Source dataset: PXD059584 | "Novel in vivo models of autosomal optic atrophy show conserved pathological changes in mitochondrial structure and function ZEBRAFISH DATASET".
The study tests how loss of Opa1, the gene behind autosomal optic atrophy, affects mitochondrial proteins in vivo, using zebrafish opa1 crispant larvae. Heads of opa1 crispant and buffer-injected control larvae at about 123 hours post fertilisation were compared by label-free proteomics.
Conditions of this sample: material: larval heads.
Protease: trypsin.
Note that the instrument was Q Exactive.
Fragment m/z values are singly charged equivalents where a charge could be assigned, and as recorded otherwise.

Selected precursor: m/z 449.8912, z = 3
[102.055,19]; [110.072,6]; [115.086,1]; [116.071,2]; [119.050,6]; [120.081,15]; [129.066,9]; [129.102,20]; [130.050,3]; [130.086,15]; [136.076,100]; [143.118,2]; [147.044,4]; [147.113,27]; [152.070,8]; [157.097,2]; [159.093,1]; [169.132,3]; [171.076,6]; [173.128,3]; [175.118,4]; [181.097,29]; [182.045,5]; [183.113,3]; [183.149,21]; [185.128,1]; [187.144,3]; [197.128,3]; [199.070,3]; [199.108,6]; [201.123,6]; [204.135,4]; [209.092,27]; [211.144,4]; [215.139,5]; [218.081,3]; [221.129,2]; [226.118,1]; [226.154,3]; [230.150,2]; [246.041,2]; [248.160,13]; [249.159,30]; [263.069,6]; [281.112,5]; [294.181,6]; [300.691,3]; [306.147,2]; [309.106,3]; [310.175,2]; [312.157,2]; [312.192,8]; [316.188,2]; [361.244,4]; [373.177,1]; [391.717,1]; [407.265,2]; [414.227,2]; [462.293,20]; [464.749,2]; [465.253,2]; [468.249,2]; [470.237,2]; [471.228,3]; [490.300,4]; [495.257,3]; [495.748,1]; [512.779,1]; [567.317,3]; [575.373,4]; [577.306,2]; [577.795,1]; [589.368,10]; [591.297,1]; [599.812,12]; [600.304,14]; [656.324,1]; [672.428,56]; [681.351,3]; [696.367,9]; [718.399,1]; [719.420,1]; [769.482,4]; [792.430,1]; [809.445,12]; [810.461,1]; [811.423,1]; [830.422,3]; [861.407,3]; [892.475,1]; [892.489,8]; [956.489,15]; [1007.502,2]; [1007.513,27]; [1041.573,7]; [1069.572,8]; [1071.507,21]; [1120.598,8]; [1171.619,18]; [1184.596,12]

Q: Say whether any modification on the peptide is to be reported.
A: Yes. Present: oxidation on M4.

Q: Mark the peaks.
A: 102.055 = imm. E; 129.102 = y1-H2O; 130.086 = y1-NH3; 136.076 = imm. Y; 147.113 = y1; 249.159 = a2; 310.175 = y2; 470.237 = y7-NH3++; 567.317 = y4; 696.367 = y5; 792.430 = y6-NH3; 809.445 = y6; 892.489 = y7-CH4SO; 956.489 = y7; 1007.513 = y8-CH4SO; 1071.507 = y8; 1120.598 = y9-CH4SO; 1184.596 = y9

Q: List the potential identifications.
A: YIDM(+15.99)IERTYK
Confidence: 99%

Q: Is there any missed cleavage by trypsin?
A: Missed cleavage count: 1; located after R7.

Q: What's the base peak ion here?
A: What appears at m/z 136.076 is imm. Y, namely the immonium ion of tyrosine.

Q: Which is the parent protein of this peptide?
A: Serotransferrin (tfa, B8JL43), residues 644 to 653.

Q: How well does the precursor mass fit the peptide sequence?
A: The theoretical m/z is 449.8920, which gives an error of -1.7 ppm.